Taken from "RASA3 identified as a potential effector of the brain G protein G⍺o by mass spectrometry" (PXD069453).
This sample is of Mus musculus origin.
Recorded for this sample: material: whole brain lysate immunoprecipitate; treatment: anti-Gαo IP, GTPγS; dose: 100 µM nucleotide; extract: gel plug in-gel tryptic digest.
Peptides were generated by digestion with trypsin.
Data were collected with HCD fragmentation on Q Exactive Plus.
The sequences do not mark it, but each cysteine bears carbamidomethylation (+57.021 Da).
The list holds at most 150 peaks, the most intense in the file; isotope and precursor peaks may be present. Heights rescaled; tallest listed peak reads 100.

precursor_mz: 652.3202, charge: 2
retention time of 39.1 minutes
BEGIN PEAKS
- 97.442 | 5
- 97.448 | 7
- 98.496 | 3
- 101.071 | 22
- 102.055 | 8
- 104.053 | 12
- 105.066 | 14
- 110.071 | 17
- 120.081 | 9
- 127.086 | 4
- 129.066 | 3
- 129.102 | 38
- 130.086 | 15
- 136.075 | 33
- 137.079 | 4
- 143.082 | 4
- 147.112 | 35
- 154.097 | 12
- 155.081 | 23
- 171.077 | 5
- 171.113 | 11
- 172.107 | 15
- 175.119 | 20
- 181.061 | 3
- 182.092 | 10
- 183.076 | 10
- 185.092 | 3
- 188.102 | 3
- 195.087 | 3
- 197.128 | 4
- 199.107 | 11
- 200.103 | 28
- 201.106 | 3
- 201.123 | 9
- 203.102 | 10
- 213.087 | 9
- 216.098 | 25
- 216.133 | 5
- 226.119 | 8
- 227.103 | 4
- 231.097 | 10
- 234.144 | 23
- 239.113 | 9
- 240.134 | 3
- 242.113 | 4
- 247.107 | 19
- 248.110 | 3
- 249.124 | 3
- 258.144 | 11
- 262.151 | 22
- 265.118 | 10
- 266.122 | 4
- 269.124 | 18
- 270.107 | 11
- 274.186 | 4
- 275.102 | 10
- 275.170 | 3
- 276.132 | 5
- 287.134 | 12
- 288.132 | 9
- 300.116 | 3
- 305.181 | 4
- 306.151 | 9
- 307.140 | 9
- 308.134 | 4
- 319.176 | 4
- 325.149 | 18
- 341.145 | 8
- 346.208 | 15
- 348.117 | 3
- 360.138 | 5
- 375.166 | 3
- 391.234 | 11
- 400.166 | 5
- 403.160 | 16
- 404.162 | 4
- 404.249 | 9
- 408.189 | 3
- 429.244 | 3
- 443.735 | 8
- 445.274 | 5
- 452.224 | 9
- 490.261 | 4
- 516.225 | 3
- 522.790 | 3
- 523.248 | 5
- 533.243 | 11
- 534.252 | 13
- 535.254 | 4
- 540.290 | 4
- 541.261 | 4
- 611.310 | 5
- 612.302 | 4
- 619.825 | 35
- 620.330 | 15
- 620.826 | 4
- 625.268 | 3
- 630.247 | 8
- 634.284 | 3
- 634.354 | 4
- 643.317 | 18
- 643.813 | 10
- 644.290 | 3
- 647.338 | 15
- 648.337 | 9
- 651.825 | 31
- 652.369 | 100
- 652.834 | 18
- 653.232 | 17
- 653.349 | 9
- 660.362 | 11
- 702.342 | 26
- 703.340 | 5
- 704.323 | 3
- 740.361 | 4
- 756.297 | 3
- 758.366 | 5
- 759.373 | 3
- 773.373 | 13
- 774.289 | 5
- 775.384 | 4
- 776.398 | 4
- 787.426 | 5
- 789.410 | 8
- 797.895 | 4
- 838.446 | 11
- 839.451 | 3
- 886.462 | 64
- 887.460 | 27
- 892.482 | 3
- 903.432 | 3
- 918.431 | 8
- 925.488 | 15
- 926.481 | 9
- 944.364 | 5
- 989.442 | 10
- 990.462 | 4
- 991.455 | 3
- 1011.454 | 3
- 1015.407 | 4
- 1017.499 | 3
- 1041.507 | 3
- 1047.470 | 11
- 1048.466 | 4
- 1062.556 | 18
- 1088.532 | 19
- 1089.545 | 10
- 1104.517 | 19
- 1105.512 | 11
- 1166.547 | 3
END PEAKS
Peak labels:
147.11: y1
275.17: y2
346.21: y3
445.27: y4
660.36: y6
789.41: y7
886.46: y8
443.74: y8²⁺
1017.50: y9
200.10: b2
287.13: b3
129.10: y1-H2O
130.09: y1-NH3
258.14: y2-NH3
182.09: b2-H2O
183.08: b2-NH3
269.12: b3-H2O
270.11: b3-NH3
400.17: b4-H2O
1011.45: b10-H2O
101.07: a1
172.11: a2
643.32: p-H2O²⁺
341.15: internal PEN
541.26: internal PENTV
102.06: E immonium
104.05: M immonium
201.11: b2 isotope
643.81: p-H2O²⁺ isotope
887.46: y8 isotope
Proposed sequence: QASMPENTVAQK 0.99
Mods: none
Elemental formula: C53H90N16O20S
Cleavages seen: 9 of 11
Source protein: Myosin-10 (Myh10, Q61879)
Residues: 369-380
Protein's organism: Mus musculus
Peptide ends: one end was not made by the enzyme